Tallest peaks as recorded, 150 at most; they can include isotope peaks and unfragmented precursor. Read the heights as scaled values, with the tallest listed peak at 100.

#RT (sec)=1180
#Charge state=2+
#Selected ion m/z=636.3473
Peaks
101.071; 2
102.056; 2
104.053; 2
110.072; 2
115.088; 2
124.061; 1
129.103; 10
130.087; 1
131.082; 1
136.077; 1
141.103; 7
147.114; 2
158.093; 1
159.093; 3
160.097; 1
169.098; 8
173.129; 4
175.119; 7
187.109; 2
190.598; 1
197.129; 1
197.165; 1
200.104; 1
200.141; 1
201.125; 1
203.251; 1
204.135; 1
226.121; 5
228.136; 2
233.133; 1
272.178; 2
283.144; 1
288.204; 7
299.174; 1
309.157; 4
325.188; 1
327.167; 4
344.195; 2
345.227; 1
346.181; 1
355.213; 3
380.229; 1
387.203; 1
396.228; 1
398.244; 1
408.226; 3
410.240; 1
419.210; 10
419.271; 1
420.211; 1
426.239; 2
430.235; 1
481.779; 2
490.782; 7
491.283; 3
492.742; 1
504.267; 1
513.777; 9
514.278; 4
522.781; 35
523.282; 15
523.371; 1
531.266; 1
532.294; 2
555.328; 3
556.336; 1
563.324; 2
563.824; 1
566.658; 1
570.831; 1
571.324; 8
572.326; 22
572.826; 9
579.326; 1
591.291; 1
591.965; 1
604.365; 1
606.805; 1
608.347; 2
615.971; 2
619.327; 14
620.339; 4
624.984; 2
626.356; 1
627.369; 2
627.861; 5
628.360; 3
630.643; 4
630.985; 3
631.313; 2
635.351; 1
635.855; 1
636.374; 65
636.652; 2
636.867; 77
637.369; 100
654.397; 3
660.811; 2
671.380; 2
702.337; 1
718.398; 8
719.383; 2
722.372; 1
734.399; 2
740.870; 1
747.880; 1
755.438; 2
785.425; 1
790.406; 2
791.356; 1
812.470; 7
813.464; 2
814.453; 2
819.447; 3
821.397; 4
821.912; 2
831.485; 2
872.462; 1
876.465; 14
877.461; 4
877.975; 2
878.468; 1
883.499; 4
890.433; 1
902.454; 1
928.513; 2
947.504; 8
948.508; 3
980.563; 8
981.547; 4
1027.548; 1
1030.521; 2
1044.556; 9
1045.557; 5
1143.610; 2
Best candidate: GGIPAGTVSIPM(ox)R [firm]
Modifications: oxidation on M12
Theoretical neutral mass: 1270.6704 Da
Precursor error: +7.6 ppm
Intensity explained: 31%
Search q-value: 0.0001
Source protein: Peptidase M42, domain 2 (DEACI_2553, A0A8S0VXG9)
Organism: Acididesulfobacillus acetoxydans
Measured neutral mass: 1270.680 Da
Fragment annotation: 522.781: y10^2, 523.282: y10^2 13C, 876.465: y8, 619.327: y5, 419.210: y3, 1044.556: y10, 513.777: y10-H2O^2, 947.504: y9, 718.398: y6, 980.563: y10-CH4SO, 175.119: y1, 490.782: y10-CH4SO^2, 812.470: y8-CH4SO, 226.121: int. PAG, 1045.557: y10 13C, 877.461: y8 13C, 514.278: y10-H2O^2 13C, 883.499: y9-CH4SO, 327.167: int. PAGT, 948.508: y9 13C, 555.328: y5-CH4SO, 654.397: y6-CH4SO, 491.283: y10-CH4SO^2 13C, 355.213: y3-CH4SO, 819.447: y7, 426.239: int. PAGTV, 228.136: b3, 104.053: M immonium, 532.294: y4, 556.336: y5-CH4SO 13C, 579.326: y11^2, 325.188: b4, 200.141: a3, 878.468: y8 13C2, 158.093: y1-NH3, 420.211: y3 13C, 396.228: b5

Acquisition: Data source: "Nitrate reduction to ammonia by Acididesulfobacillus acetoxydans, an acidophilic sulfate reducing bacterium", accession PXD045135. Species sampled: Acididesulfobacillus acetoxydans. Sample conditions: strain: DSM 29876; material: cells; medium: anoxic basal medium with glycerol and yeast extract; time: mid-exponential phase; treatment: sulfate as electron acceptor (20 mM sulfate). The digestion used trypsin. Spectra were acquired by HCD fragmentation; the instrument was Orbitrap Exploris 480.